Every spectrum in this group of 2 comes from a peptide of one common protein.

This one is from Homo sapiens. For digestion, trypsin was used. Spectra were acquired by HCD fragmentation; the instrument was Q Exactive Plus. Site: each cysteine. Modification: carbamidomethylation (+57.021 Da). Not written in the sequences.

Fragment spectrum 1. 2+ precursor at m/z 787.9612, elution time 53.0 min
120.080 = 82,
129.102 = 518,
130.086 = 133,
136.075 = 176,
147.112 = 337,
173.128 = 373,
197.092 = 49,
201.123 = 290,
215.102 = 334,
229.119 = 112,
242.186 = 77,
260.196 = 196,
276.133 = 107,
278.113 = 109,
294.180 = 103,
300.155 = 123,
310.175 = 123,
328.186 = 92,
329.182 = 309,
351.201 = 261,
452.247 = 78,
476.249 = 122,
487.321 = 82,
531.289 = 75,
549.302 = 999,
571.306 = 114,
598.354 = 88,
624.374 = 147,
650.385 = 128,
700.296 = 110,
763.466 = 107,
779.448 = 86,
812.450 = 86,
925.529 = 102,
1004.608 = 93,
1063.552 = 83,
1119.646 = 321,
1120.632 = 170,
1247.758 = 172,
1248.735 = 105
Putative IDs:
1) (+42.01)-ATLKDQLIYNLLK (99%)
Peak labels:
120.080 = 82 (?),
129.102 = 518 (y1-H2O),
130.086 = 133 (y1-NH3),
136.075 = 176 (imm(Y)),
147.112 = 337 (y1),
173.128 = 373 (?),
197.092 = 49 (b2-H2O),
201.123 = 290 (?),
215.102 = 334 (b2),
229.119 = 112 (?),
242.186 = 77 (y2-H2O),
260.196 = 196 (y2),
276.133 = 107 (?),
278.113 = 109 (int. YN),
294.180 = 103 (?),
300.155 = 123 (?),
310.175 = 123 (b3-H2O),
328.186 = 92 (b3),
329.182 = 309 (?),
351.201 = 261 (?),
452.247 = 78 (?),
476.249 = 122 (?),
487.321 = 82 (y4),
531.289 = 75 (?),
549.302 = 999 (?),
571.306 = 114 (b5),
598.354 = 88 (?),
624.374 = 147 (y10²⁺),
650.385 = 128 (y5),
700.296 = 110 (?),
763.466 = 107 (y6),
779.448 = 86 (precursor-NH3²⁺),
812.450 = 86 (b7),
925.529 = 102 (b8),
1004.608 = 93 (y8),
1063.552 = 83 (?),
1119.646 = 321 (y9),
1120.632 = 170 (?),
1247.758 = 172 (?),
1248.735 = 105 (?)

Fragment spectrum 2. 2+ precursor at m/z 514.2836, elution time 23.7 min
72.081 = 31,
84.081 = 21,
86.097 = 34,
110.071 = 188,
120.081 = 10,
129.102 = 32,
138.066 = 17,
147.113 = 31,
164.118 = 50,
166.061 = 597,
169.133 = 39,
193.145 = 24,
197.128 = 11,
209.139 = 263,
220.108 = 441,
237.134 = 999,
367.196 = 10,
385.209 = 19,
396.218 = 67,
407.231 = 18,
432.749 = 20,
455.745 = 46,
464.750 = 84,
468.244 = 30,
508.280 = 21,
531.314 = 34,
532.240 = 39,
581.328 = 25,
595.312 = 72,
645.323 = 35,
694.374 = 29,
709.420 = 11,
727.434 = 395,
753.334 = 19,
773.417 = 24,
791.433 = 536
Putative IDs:
1) VHPVSTM(+15.99)IK (99%)
Peak labels:
72.081 = 31 (imm(V)),
84.081 = 21 (imm(K-NH3)),
86.097 = 34 (imm(L/I)),
110.071 = 188 (imm(H)),
120.081 = 10 (?),
129.102 = 32 (y1-H2O),
138.066 = 17 (?),
147.113 = 31 (y1),
164.118 = 50 (?),
166.061 = 597 (?),
169.133 = 39 (int. PV-CO),
193.145 = 24 (?),
197.128 = 11 (int. PV),
209.139 = 263 (a2),
220.108 = 441 (?),
237.134 = 999 (b2),
367.196 = 10 (?),
385.209 = 19 (int. PVST),
396.218 = 67 (y7²⁺),
407.231 = 18 (y3),
432.749 = 20 (y8-CH4SO²⁺),
455.745 = 46 (y8-H2O²⁺),
464.750 = 84 (y8²⁺),
468.244 = 30 (?),
508.280 = 21 (y4),
531.314 = 34 (y5-CH4SO),
532.240 = 39 (int. PVSTM(+15.99)),
581.328 = 25 (?),
595.312 = 72 (y5),
645.323 = 35 (int. PVSTM(+15.99)I),
694.374 = 29 (y6),
709.420 = 11 (?),
727.434 = 395 (y7-CH4SO),
753.334 = 19 (?),
773.417 = 24 (y7-H2O),
791.433 = 536 (y7)

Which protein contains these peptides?
L-lactate dehydrogenase A chain (LDHA, P00338).

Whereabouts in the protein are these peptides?
ATLKDQLIYNLLK (2-14), VHPVSTMIK (270-278).

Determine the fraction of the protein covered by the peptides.
A total of 22 of 332 residues (7%).